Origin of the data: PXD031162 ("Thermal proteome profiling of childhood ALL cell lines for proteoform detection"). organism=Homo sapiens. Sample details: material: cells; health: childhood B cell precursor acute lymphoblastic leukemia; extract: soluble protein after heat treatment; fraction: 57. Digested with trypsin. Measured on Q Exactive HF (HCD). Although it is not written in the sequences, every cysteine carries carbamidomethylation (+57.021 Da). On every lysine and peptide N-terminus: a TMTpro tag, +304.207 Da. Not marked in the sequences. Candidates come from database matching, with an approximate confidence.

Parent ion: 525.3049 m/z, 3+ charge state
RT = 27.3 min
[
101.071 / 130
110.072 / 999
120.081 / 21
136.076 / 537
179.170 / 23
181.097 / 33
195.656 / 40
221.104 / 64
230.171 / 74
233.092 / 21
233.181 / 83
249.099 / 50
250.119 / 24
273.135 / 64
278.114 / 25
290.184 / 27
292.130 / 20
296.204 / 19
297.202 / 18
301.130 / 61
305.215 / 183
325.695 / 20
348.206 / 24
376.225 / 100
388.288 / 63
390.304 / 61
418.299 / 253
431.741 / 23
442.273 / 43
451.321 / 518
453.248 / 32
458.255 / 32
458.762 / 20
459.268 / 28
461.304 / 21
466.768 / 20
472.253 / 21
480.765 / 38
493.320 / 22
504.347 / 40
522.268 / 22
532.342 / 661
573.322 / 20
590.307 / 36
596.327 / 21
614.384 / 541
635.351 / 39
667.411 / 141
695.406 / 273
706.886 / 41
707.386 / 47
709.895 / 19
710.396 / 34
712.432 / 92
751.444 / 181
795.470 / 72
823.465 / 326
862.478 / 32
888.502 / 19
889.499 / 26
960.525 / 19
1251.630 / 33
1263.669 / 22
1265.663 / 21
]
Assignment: LNYQHYK (0.99)
Error: +1.2 ppm | Share of listed intensity explained: 81% | Backbone bonds with an ion: 6 of 6 | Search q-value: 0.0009 | Protein's organism: Homo sapiens | Observed mass: 1572.893 Da | Specificity: one end was not made by the enzyme | Residues the ladder does not order: none
Peak assignments:
m/z 101.07: imm Q
m/z 110.07: imm H
m/z 136.08: imm Y
m/z 250.12: int. NY-CO
m/z 273.14: int. HY-CO
m/z 278.11: int. NY
m/z 292.13: int. YQ
m/z 301.13: int. HY
m/z 305.22: intact tag
m/z 376.23: y3++
m/z 390.30: a1
m/z 418.30: b1
m/z 431.74: y4-NH3++
m/z 451.32: y1
m/z 472.25: b5-NH3++
m/z 480.77: b5++
m/z 504.35: a2
m/z 532.34: b2
m/z 614.38: y2
m/z 667.41: a3
m/z 695.41: b3
m/z 751.44: y3
m/z 795.47: a4
m/z 823.47: b4
m/z 862.48: y4-NH3
m/z 960.53: b5